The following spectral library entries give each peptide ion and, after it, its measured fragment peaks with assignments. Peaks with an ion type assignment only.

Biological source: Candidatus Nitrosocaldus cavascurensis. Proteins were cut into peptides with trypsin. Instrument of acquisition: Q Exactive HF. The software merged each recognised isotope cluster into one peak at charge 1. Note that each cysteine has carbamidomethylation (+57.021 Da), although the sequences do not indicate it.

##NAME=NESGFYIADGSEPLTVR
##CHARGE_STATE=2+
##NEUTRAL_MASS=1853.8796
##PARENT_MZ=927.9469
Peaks
#1 136.076;4 immonium Y
#2 175.119;6 y1
#3 216.098;6 a2
#4 244.093;23 b2
#5 274.187;4 y2
#6 292.130;4 int(SGF)
#7 311.138;3 int(FY)
#8 331.124;6 b3
#9 370.135;9 b4-H2O
#10 388.146;5 b4
#11 455.192;5 int(SGFY)
#12 507.219;7 a5
#13 535.214;6 b5
#14 585.372;32 y5
#15 681.254;6 b6-NH3
#16 714.412;6 y6
#17 794.335;4 b7-NH3
#18 801.447;3 y7
#19 811.357;3 b7
#20 858.467;50 y8
#21 973.493;46 y9
#22 1044.532;100 y10
#23 1157.617;53 y11
#24 1320.679;44 y12
#25 1467.743;6 y13
#26 1524.758;13 y14
#27 1611.802;12 y15
Assignment confidence: 99%